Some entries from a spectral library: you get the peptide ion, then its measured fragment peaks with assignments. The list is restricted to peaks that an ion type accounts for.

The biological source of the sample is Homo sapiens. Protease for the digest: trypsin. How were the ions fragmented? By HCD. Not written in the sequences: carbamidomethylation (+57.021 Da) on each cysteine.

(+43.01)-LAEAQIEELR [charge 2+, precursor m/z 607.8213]
[84.045,0.07] [imm E-H2O], [86.097,1.00] [imm L/I], [101.072,0.12] [imm Q], [129.102,0.90] [a1], [157.097,0.36] [b1], [175.119,0.24] [y1]
[201.087,0.15] [internal AE], [228.134,0.26] [b2], [288.203,0.15] [y2], [357.178,0.13] [b3], [546.288,0.13] [y4], [659.369,0.21] [y5]
[787.429,0.06] [y6], [858.464,0.25] [y7], [987.505,0.06] [y8]
P(correct): 99%

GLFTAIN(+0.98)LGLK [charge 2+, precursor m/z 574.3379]
[120.081,1.00] [imm F], [129.102,0.12] [y1-H2O], [130.086,0.11] [y1-NH3], [143.117,0.47] [a2], [147.112,0.15] [y1], [171.112,0.16] [b2]
[221.128,0.21] [internal FT-CO], [231.112,0.12] [internal FT-H2O], [249.122,0.17] [internal FT], [286.138,0.09] [internal N(+0.98)LG], [317.217,0.22] [y3], [399.225,0.07] [internal IN(+0.98)LG]
[430.301,0.65] [y4], [472.257,0.08] [b5-H2O], [480.281,0.07] [y9-H2O++], [545.327,0.51] [y5], [658.411,0.36] [y6], [729.448,0.42] [y7]
[830.494,0.24] [y8], [959.548,0.06] [y9-H2O], [977.563,0.07] [y9]
P(correct): 99%